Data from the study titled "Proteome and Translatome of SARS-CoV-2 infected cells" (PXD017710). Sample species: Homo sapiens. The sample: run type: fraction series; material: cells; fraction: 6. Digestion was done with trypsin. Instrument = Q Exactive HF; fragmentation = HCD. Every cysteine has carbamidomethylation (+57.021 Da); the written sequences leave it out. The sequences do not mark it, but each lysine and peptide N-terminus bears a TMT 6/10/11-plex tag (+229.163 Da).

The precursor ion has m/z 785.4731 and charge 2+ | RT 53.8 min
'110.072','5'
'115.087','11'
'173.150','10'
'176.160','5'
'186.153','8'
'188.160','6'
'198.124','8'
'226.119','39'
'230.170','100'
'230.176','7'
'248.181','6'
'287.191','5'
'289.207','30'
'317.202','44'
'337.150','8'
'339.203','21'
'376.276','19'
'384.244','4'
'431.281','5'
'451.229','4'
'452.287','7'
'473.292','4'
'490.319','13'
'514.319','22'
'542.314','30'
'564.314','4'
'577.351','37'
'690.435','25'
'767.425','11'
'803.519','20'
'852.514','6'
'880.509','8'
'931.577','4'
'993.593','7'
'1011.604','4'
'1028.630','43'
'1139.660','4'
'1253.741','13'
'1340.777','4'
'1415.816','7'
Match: SPQPQLLSNK
Confidence in the match: confident, 99%
Precursor mass error: +1.6 ppm
Intensity explained: 85%
Backbone bonds with an ion: 8 of 9
From protein: Leucine--tRNA ligase, mitochondrial (LARS2, Q15031)
Residues: 711-720
Species: Homo sapiens
Precursor neutral mass: 1568.932 Da
Peak labels:
| m/z | ion |
|---|---|
| 198.124 | PQ-CO internal |
| 226.119 | PQ internal |
| 230.170 | whole tag |
| 289.207 | a1 |
| 317.202 | b1 |
| 339.203 | PQL internal |
| 376.276 | y1 |
| 451.229 | PQPQ internal |
| 452.287 | PQLL internal |
| 473.292 | y2-NH3 |
| 490.319 | y2 |
| 514.319 | a3 |
| 542.314 | b3 |
| 564.314 | PQPQL internal |
| 577.351 | y3 |
| 690.435 | y4 |
| 767.425 | b5 |
| 803.519 | y5 |
| 852.514 | a6 |
| 880.509 | b6 |
| 931.577 | y6 |
| 993.593 | b7 |
| 1011.604 | y7-NH3 |
| 1028.630 | y7 |
| 1139.660 | y8-NH3 |
| 1253.741 | y9 |